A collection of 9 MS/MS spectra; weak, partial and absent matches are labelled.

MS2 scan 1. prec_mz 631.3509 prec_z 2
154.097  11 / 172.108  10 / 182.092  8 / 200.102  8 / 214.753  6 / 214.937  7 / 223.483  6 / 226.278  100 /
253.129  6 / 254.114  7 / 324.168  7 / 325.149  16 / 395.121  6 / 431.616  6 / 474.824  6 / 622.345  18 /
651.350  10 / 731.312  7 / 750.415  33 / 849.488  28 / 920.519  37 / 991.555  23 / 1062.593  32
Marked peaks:
y5+	651.35
y6+	750.42
y7+	849.49
y8+	920.52
y9+	991.56
y10+	1062.59
b2+	200.10
b2-H2O+	182.09
b3-H2O+	253.13
b3-NH3+	254.11
b4-H2O+	324.17
b4-NH3+	325.15
a2+	172.11
prec-H2O++	622.35
Best hit: QAAAAVVM[+31.9898]TLVR (prob. 85%)

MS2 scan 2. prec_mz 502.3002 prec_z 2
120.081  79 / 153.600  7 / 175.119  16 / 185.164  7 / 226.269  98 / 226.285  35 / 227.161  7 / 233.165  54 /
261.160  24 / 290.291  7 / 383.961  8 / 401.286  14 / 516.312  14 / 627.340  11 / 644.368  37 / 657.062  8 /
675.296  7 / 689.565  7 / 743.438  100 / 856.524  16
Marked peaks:
y1+	175.12
y3+	401.29
y4+	516.31
y5+	644.37
y6+	743.44
y7+	856.52
b2+	261.16
y5-NH3+	627.34
a2+	233.17
immonium F	120.08
Best hit: FLVQN[+0.9840]ILR (prob. 99%)
From protein: isoleucine--tRNA ligase (CHLRE_16g651750v5, A8J9F3)

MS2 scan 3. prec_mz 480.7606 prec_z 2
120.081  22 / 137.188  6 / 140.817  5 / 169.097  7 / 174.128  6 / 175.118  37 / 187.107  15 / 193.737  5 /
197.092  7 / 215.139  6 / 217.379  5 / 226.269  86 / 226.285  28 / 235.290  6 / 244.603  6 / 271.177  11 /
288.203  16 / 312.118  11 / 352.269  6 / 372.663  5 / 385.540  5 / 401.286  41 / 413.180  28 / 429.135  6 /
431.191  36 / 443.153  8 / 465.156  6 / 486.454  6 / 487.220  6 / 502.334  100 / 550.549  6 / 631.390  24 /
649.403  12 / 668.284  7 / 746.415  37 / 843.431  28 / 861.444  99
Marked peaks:
y1+	175.12
y2+	288.20
y3+	401.29
y4+	502.33
y5+	649.40
y6+	746.42
y7+	861.44
b3+	312.12
y2-NH3+	271.18
y5-H2O+	631.39
y7-H2O+	843.43
b2-H2O+	197.09
a2+	187.11
internal TL	215.14
immonium F	120.08
Best hit: VDD[-18.0106]FTLLR (prob. 85%)

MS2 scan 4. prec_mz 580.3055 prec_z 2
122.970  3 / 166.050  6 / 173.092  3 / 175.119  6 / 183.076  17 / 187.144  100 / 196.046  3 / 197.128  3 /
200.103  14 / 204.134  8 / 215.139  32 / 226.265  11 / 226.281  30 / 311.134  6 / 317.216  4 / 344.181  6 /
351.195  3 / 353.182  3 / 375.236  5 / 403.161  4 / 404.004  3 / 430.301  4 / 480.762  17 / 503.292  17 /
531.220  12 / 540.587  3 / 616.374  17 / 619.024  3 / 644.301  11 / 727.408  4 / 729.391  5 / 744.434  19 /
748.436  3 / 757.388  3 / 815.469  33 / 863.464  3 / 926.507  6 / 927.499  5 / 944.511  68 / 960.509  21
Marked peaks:
y2+	204.13
y3+	317.22
y4+	430.30
y6+	748.44
y7+	863.46
y8+	960.51
y8++	480.76
b2+	200.10
b2-NH3+	183.08
Best hit: AQPDW[+3.9949]QILGK (prob. 70%)

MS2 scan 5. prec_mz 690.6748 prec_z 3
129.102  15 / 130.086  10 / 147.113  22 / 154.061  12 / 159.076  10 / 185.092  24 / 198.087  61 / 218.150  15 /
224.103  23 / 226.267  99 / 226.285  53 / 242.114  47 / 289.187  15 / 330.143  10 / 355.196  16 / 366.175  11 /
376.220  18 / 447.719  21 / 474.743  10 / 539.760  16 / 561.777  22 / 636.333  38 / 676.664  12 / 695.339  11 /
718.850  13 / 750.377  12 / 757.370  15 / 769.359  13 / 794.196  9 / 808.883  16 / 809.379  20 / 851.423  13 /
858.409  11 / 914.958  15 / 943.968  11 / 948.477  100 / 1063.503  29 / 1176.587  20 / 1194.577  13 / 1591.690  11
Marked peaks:
y1+	147.11
y2+	218.15
y3+	289.19
y4+	376.22
y6+	636.33
y7+	750.38
y8+	851.42
y9+	948.48
y9++	474.74
y10+	1063.50
y11+	1176.59
y15++	808.88
y16++	858.41
y17++	914.96
b2+	185.09
b3+	242.11
b4+	355.20
b8+	757.37
b9++	447.72
b11++	561.78
y1-H2O+	129.10
y1-NH3+	130.09
b3-H2O+	224.10
internal TG	159.08
internal HLD	366.18
y15++ isotope	809.38
Best hit: T[-18.0106]TGLVESSHLDPTNPYSAAK (prob. 45%); alternatively TT[-18.0106]GLVESSHLDPTNPYSAAK (prob. 45%)
These differ only in where the modification sits.
From protein: NAD(P)-binding domain-containing protein (CHLRE_02g083800v5, A0A2K3E0N9)

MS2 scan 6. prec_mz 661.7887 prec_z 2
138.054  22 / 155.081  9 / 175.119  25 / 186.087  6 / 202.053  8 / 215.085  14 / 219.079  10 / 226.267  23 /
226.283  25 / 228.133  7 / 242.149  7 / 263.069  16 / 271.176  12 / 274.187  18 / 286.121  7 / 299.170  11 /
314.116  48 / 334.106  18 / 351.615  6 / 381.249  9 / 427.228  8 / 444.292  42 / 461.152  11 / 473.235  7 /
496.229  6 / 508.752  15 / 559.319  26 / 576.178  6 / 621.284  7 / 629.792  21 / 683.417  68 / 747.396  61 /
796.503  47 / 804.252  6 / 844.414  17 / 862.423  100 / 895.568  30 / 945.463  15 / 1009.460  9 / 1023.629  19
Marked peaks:
y1+	175.12
y2+	274.19
y4+	444.29
y5+	559.32
y7+	747.40
y8+	862.42
y9+	1009.46
b3+	314.12
b4+	461.15
b5+	576.18
y8-H2O+	844.41
y9-CH4SO+	945.46
y9-H2O++	496.23
a2+	215.09
a3+	286.12
prec-CH4SO++	629.79
internal AM[+15.9949]	219.08
internal M[+15.9949]D	263.07
internal AM[+15.9949]D	334.11
Best hit: C[+39.9949]VAM[+15.9949]DSTDGLVR (prob. 70%)

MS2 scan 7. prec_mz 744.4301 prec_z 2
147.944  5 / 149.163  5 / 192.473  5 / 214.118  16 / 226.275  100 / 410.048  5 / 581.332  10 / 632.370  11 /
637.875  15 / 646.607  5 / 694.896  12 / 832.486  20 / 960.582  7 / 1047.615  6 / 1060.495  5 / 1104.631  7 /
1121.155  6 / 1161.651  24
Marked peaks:
y6+	632.37
y8+	832.49
y9+	960.58
y10+	1047.62
y11+	1104.63
y12+	1161.65
y12++	581.33
y13++	637.88
y14++	694.90
b2+	214.12
Best hit: VNLGGSKSISISVAR (prob. 99%)
From protein: Keratin, type II cytoskeletal 1 (KRT1, P04264)
Specificity: one end was not made by the enzyme

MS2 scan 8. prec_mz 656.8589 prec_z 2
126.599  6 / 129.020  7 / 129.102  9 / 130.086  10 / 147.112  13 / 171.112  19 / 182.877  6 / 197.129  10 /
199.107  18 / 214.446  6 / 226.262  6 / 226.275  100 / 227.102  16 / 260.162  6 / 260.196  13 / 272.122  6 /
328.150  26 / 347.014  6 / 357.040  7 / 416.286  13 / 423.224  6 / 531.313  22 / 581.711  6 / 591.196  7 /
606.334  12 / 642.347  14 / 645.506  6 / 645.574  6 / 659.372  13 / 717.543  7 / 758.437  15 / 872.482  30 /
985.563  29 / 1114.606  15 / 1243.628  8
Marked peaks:
y1+	147.11
y2+	260.20
y4+	416.29
y5+	531.31
y6+	659.37
y7+	758.44
y8+	872.48
y9+	985.56
y10+	1114.61
y11++	606.33
b2+	199.11
b3+	328.15
y1-H2O+	129.10
y1-NH3+	130.09
y6-NH3+	642.35
b4-H2O+	423.22
a2+	171.11
internal PE	227.10
internal N[+0.9840]GV	272.12
Best hit: TPELNVQN[+0.9840]GVLK (prob. 99%)
From protein: Uncharacterized protein (CHLRE_12g494100v5, A0A2K3D1T9)

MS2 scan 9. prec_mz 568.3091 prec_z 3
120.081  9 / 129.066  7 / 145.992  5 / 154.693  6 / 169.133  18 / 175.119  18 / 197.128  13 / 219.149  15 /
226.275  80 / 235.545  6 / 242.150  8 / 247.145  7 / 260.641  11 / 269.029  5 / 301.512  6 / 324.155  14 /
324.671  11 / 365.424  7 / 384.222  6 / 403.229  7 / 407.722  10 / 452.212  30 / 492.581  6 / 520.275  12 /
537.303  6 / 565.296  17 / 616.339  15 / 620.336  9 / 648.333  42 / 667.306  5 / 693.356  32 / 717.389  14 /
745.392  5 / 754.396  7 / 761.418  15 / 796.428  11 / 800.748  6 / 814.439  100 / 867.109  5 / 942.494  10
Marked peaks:
y1+	175.12
y3+	403.23
y5+	616.34
y6+	717.39
y7+	814.44
y7++	407.72
y8+	942.49
b2+	197.13
b5+	520.28
b6+	648.33
b7+	761.42
y7-H2O+	796.43
y13-NH3++	745.39
a2+	169.13
a6+	620.34
internal QL	242.15
internal PPE	324.16
internal PPEQ	452.21
internal PPEQL	565.30
internal PPEQLQ	693.36
Best hit: PVPPEQLQPTNVLDR (prob. 99%)
From protein: isoleucine--tRNA ligase (CHLRE_16g651750v5, A8J9F3)
Specificity: one end was not made by the enzyme

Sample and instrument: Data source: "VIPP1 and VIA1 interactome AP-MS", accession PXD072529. Species in the dataset: Synechocystis sp. PCC 6803 and Chlamydomonas reinhardtii. Recorded for this sample: extract: co-immunoprecipitation eluate, in-gel trypsin digest. Enzyme used for proteolysis: trypsin. For these spectra the fragmentation method was HCD.